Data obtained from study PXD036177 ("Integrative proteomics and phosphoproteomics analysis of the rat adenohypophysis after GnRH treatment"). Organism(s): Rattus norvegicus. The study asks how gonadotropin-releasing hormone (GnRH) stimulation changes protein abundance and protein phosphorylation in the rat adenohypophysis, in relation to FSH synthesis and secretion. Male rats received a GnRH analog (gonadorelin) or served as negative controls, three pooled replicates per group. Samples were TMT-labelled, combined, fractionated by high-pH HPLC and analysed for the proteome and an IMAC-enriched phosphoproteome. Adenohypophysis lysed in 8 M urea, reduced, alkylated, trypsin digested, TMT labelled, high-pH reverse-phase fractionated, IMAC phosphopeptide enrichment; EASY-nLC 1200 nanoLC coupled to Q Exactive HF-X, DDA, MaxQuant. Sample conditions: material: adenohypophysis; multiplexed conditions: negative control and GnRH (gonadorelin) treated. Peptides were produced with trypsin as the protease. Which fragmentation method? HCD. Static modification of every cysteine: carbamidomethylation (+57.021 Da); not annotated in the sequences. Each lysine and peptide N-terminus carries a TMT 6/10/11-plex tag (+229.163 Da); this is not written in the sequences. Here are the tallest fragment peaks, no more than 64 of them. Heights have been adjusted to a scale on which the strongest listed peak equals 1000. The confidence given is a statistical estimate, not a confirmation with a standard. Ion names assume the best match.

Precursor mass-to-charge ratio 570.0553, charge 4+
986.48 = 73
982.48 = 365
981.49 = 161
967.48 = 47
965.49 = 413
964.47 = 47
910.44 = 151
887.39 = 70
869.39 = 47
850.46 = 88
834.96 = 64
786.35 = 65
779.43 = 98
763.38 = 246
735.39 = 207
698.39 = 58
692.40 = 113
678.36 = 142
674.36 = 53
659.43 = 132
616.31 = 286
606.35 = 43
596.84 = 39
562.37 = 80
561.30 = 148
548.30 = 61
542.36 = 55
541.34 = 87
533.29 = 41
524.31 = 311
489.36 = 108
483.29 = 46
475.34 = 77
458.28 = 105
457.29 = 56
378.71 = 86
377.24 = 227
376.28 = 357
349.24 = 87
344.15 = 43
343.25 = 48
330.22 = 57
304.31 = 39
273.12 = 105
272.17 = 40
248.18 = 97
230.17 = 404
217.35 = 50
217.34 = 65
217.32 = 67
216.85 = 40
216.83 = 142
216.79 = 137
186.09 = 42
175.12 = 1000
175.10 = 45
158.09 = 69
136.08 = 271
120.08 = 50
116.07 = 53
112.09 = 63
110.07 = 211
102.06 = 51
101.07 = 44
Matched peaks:
| m/z | ion |
|---|---|
| 101.07 | immonium Q |
| 102.06 | immonium E |
| 110.07 | immonium H |
| 136.08 | immonium Y |
| 230.17 | whole tag |
| 343.25 | b1 |
| 376.28 | y1 |
| 458.28 | b2 |
| 483.29 | y6-NH3^2+ |
| 489.36 | y2 |
| 541.34 | y7^2+ |
| 596.84 | y8-H2O^2+ |
| 678.36 | b4 |
| 698.39 | y10^2+ |
| 735.39 | b5 |
Peptide call: LDYGGM[Oxidation]GQEVQVEHIK (0.99)
Modified residues: oxidation on M6
Formula: C94[13C]8H163N23[15N]2O31S
Error: +1.9 ppm
Explained intensity: 27%
Bonds covered: 8 of 15
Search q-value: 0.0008
Species: Rattus norvegicus
Precursor neutral mass: 2276.192 Da
Probable second peptide in the scan: FFPASADR [z=2] - y1 175.12, b2 524.31, y6 616.31, b4 692.40, y7 763.38, b5 779.43, b7 965.49